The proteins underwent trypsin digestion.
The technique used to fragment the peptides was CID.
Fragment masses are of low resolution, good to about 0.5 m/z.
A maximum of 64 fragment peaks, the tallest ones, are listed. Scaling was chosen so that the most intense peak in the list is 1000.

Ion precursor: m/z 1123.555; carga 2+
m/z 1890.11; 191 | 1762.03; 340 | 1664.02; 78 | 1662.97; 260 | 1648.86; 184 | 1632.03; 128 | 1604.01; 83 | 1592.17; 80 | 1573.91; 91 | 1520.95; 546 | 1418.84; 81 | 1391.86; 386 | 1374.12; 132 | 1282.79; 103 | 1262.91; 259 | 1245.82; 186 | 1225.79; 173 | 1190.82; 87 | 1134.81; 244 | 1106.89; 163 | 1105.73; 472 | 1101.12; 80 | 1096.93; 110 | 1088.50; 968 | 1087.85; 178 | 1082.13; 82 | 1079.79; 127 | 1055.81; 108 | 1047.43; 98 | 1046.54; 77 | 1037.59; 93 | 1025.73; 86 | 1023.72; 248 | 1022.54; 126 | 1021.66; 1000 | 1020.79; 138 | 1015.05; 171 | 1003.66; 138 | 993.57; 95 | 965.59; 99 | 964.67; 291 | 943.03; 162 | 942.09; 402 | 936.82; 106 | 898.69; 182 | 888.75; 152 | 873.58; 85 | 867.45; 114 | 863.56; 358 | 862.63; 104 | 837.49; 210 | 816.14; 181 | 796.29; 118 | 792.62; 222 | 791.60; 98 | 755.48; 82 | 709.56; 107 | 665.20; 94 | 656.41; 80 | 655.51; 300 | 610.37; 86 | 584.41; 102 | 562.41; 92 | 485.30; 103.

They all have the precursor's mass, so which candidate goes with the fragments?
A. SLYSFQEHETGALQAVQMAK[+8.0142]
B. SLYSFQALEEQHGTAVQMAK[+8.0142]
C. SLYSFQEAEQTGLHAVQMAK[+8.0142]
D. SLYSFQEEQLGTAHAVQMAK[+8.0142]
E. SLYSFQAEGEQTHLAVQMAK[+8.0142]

Answer: D

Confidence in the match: 99%
Fragment ions:
ion	m/z
y10	1021.66
y14	1520.95
y17(2+)	942.09
y13	1391.86
y8	863.56
b16	1762.03
y6	655.51
y9	964.67
b15	1662.97
y12	1262.91
y18(2+)	1023.72
y11	1134.81
y7	792.62
b7-H2O	837.49
b17	1890.11
y12-NH3	1245.82
y15	1648.86
y16(2+)	898.69
b10	1225.79
y10-H2O	1003.66
y10 M+1	1022.54
b6-NH3	709.56
y4	485.30
b11	1282.79
y5	584.41
y9 M+1	965.59
b14-H2O	1573.91
y6 M+1	656.41
b15 M+1	1664.02
b19(2+)	1046.54